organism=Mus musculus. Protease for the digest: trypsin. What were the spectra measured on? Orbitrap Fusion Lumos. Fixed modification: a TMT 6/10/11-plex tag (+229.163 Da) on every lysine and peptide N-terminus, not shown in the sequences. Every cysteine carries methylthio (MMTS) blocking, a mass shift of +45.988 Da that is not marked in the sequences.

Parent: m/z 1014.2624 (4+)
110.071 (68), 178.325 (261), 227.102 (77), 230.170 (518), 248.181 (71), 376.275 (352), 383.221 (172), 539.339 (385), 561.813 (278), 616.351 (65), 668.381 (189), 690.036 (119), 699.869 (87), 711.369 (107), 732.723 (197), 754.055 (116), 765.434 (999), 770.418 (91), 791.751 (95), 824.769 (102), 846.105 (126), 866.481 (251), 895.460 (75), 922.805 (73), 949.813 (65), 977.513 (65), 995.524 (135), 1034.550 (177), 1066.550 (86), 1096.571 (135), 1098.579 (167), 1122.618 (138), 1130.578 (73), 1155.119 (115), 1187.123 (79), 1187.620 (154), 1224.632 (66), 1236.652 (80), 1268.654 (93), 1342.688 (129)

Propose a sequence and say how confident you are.
KYQEDFENM(+15.99)KDQIYFM(+15.99)QTETPEYK
Confidence: 0.99
Other candidates: n/a

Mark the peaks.
376.275 = y1 +K; 539.339 = y2 +Y; 668.381 = y3 +E; 765.434 = y4 +P; 383.221 = y4++; 866.481 = y5 +T; 995.524 = y6 +E; 1096.571 = y7 +T; 1224.632 = y8 +Q; 1122.618 = b5; 561.813 = b5++; 699.869 = b7++ +FE; 1066.550 = b11++; 711.369 = b11+++; 1130.578 = b12++ +Q; 754.055 = b12+++; 1187.123 = b13++ +I; 791.751 = b13+++; 1268.654 = b14++ +Y; 846.105 = b14+++; 977.513 = y6-H2O; 227.102 = internal PE; 230.170 = intact tag; 1187.620 = b13++ isotope

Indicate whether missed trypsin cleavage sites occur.
missed=2; after K1 and K10.

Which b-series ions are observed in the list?
b5, b7, b11, b12, b13 and b14.